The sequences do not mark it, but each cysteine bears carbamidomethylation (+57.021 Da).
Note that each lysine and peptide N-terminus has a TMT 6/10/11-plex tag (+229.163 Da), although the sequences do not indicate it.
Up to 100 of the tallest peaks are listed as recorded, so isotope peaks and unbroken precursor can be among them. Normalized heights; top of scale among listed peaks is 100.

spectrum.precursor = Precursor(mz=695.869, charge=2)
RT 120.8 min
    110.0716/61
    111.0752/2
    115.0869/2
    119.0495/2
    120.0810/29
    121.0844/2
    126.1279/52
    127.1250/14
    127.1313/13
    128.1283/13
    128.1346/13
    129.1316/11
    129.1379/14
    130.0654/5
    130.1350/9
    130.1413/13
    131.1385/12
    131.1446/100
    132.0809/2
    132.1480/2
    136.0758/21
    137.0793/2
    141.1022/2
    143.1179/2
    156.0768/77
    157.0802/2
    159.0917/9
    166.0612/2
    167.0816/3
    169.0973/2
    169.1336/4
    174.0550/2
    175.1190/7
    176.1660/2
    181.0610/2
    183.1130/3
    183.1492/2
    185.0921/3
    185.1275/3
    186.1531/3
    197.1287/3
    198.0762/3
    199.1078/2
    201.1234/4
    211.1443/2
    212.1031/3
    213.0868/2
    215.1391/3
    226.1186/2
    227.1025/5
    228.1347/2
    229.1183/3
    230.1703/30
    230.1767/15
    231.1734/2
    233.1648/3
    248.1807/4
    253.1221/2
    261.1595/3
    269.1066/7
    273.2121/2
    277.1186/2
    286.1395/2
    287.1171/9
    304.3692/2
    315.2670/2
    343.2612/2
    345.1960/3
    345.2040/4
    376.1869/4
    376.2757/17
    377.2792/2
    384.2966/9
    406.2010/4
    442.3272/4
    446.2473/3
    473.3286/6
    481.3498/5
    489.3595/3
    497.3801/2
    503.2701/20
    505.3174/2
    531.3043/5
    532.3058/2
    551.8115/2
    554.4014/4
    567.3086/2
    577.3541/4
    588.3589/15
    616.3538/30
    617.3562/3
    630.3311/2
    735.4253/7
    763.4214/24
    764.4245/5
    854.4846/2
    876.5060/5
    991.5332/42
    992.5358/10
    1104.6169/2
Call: DTGIFLDLMH (confident)
PTMs: only the fixed ones
Molecular formula: C60[13C]4H100N13[15N]O18S
Theoretical neutral mass: 1389.7165 Da
Matched intensity: 75%
Bond coverage: 9 of 9
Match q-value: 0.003
Protein's organism: Homo sapiens
Precursor neutral mass: 1389.723 Da
Assigned peaks:
tag reporter 131.1446
y1 156.0768
immonium H 110.0716
tag reporter 126.1279
b7 991.5332
whole tag 230.1703
b4 616.3538
immonium F 120.0810
b5 763.4214
b3 503.2701
a4 588.3589
tag reporter 127.1250
tag reporter 129.1379
tag reporter 130.1413
tag reporter 127.1313
tag reporter 128.1346
tag reporter 128.1283
tag reporter 131.1385
tag reporter 129.1316
b7 13C 992.5358
y2 287.1171
tag reporter 130.1350
a5 735.4253
y2-H2O 269.1066
b6 876.5060
b5 13C 764.4245
int(FLD) 376.1869
int(LD-CO) 201.1234
int(LD) 229.1183
int(IF-CO) 233.1648
b1 345.1960
b4 13C 617.3562
b2 446.2473
int(IF) 261.1595
tag reporter 13C 132.1480
whole tag 13C 231.1734
immonium F 13C 121.0844
y1 13C 157.0802
immonium H 13C 111.0752
b8 1104.6169

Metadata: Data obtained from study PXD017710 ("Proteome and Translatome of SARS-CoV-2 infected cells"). Sample organism: Homo sapiens. The sample: run type: fraction series; material: cells; fraction: 4. The digest was prepared with trypsin. Fragmentation was carried out by HCD, with Q Exactive HF as the instrument.